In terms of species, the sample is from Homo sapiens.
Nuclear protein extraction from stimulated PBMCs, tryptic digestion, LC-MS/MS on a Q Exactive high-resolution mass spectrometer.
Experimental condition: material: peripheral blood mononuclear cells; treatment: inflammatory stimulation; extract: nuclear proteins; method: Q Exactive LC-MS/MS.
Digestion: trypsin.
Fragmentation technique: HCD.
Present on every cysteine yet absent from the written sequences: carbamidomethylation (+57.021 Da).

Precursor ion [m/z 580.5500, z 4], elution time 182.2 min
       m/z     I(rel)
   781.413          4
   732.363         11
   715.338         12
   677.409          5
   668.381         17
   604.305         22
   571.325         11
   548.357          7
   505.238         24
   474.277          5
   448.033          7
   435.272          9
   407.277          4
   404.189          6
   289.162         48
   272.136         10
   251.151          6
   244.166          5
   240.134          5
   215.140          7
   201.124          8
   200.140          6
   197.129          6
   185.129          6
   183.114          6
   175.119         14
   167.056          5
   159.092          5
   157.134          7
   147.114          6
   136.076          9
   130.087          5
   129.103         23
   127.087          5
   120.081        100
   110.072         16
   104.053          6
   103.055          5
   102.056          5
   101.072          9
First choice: IALHIEKEMFN[Deamidated]LFQVTDNR [98%]
Mods: deamidation on N11
Elemental formula: C104H163N27O31S
Theoretical neutral mass: 2318.1729 Da
Precursor error: -0.9 ppm
Matched intensity: 71%
Protein match: Death-inducer obliterator 1 (DIDO1, Q9BTC0)
Protein's organism: Homo sapiens
Precursor neutral mass: 2318.171 Da
Stretches of unproven order: I1-A2, L3-H4, E6-F13
Interpreted peaks: {"imm(Q)": 101.072, "imm(E)": 102.056, "imm(M)": 104.053, "imm(H)": 110.072, "imm(F)": 120.081, "a2": 157.134, "y1": 175.119, "int VT-H2O": 183.114, "b2": 185.129, "int VT": 201.124, "int LH": 251.151, "y2-NH3": 272.136, "y2": 289.162, "y3": 404.189, "a4": 407.277, "b4": 435.272, "y4": 505.238, "b5": 548.357, "y5": 604.305, "y6-NH3": 715.338, "y6": 732.363}